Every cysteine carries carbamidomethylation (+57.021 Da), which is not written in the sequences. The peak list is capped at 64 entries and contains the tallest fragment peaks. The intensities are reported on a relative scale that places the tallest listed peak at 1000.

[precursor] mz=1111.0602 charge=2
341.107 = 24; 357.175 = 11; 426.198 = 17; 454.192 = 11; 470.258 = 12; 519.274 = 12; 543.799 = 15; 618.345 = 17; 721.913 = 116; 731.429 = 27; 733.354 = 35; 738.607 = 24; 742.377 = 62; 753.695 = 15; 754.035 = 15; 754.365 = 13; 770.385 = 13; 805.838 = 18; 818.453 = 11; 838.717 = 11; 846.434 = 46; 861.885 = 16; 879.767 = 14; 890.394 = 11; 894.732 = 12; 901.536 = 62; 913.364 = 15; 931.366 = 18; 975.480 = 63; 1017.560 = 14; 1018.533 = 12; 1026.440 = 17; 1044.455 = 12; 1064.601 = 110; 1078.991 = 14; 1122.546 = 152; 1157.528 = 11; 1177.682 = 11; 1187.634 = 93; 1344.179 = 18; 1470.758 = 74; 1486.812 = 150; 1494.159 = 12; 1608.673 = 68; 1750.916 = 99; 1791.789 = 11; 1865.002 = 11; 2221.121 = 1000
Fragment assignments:
- b_4-NH3, 341.11
- b_5-NH3, 454.19
- y_4, 519.27
- y_5, 618.35
- y_6, 731.43
- y_14++, 818.45
- y_8, 901.54
- b_9-H2O, 913.36
- b_9, 931.37
- y_18++, 1018.53
- b_10-H2O, 1026.44
- b_10, 1044.46
- y_9, 1064.60
- b_11, 1157.53
- y_10, 1177.68
- y_15, 1750.92
- p, 2221.12
Ranked matches: {"QGGDIDDTELIYGIIVDKEK": 0.99}
PTMs: none; Error: -4.6 ppm; Explained intensity: 56%; Bond coverage: 10 of 19; Order not shown by the fragments: Q1-G2, G3-I5, D7-E9, G13-I14, D17-K20

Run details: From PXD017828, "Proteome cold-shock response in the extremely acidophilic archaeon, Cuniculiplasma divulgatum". Origin (species): Cuniculiplasma divulgatum. The study asks how the acidophilic archaeon Cuniculiplasma divulgatum responds to a short cold shock. Triplicate exponential cultures grown at 37 °C were split; one half was placed at 0 °C for 3 h while the other half stayed at 37 °C, and intracellular proteomes were compared by label-free quantification. Sample conditions: strain: S5 (JCM 30642T); material: cells; medium: modified DSMZ medium 88. Digestion: trypsin.